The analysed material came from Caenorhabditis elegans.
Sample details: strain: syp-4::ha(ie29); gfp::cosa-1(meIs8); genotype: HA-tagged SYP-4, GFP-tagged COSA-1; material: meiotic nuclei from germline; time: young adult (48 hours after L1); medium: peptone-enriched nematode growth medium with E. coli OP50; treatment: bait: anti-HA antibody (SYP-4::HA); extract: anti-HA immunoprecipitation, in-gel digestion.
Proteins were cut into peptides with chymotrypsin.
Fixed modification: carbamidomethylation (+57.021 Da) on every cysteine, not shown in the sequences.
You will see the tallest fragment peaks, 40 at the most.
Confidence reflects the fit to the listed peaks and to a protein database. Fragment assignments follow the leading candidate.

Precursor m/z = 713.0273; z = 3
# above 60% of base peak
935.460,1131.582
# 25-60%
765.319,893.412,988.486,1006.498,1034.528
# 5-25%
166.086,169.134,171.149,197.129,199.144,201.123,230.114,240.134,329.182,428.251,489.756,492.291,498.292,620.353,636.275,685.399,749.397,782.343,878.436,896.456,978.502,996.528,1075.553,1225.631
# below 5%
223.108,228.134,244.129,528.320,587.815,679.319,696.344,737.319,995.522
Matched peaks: {"166.086": "y1", "169.134": "PV-CO internal", "197.129": "PV internal", "492.291": "y4", "620.353": "y5", "636.275": "b5", "737.319": "a6", "749.397": "y6", "765.319": "b6", "878.436": "y7", "893.412": "b7", "935.460": "y8", "978.502": "a8", "988.486": "b8-H2O", "1006.498": "b8", "1034.528": "y9", "1131.582": "y10"}
Peptide candidates: {"NSRYDEKIPVGEEQGRLF": 0.99}
Precursor mass error: +0.0 ppm
Share of listed intensity explained: 70%
Backbone bonds with an ion: 11 of 17
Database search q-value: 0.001
Source protein: Chromo domain-containing protein (cec-7, Q9XWW0)
Protein positions: 467-484
Observed mass: 2136.060 Da